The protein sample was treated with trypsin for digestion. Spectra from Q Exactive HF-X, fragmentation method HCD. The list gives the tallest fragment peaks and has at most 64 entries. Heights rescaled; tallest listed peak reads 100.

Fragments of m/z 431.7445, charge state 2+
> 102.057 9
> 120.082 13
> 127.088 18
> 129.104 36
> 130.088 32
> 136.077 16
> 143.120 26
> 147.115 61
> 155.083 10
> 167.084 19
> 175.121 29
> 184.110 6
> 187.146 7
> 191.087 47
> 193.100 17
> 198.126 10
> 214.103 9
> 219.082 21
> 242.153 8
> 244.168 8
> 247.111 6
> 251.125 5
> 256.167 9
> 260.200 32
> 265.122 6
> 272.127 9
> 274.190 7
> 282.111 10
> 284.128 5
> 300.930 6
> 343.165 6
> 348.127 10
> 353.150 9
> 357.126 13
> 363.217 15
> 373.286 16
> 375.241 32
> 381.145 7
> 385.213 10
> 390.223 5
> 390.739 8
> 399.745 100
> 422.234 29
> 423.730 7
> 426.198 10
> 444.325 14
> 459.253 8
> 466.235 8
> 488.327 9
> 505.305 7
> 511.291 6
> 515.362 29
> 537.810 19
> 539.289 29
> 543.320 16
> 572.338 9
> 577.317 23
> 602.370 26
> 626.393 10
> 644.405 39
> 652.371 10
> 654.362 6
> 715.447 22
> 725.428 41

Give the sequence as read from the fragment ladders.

The precursor ion at m/z 431.7445 carries charge 2+, so its neutral mass is 861.474 Da.

Reading the y ions from the C-terminus, with water plus a proton (19.018) as the start:
y1 147.115: +128.097 = K
y2 260.200: +113.085 = L/I
y3 373.286: +113.086 = L/I
y4 444.325: +71.039 = A
y5 515.362: +71.037 = A
y6 644.405: +129.043 = E
y7 715.447: +71.042 = A
Subtracting the last y ion from MH+: 147.03 = M(+15.99)

b series, read from the N-terminus, beginning at a proton (1.007):
b2 219.082: +218.075 = a mass that would fit A + M(+15.99), or M + S
b3 348.127: +129.045 = E

The match is the peptide M(+15.99)AEAALLK. Its calculated mass is 861.463 Da. The steps do not tell L from I, so the letters chosen there are not shown by the ladders.

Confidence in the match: 0.99
Interpreted peaks: y(1) (147.115); y(2) (260.200); y(3) (373.286); y(4) (444.325); y(5) (515.362); y(6) (644.405); y(7) (715.447); b(2) (219.082); b(3) (348.127); y(1)-H2O (129.104); y(1)-NH3 (130.088); y(6)-H2O (626.393); b(2)-CH4SO (155.083); b(3)-CH4SO (284.128); b(6)-CH4SO (539.289); b(7)-CH4SO (652.371); a(2) (191.087); precursor-CH4SO^2 (399.745); int(AAL) (256.167); int(AEA) (272.127); int(AEAA) (343.165); int(EAAL) (385.213); immonium E (102.057)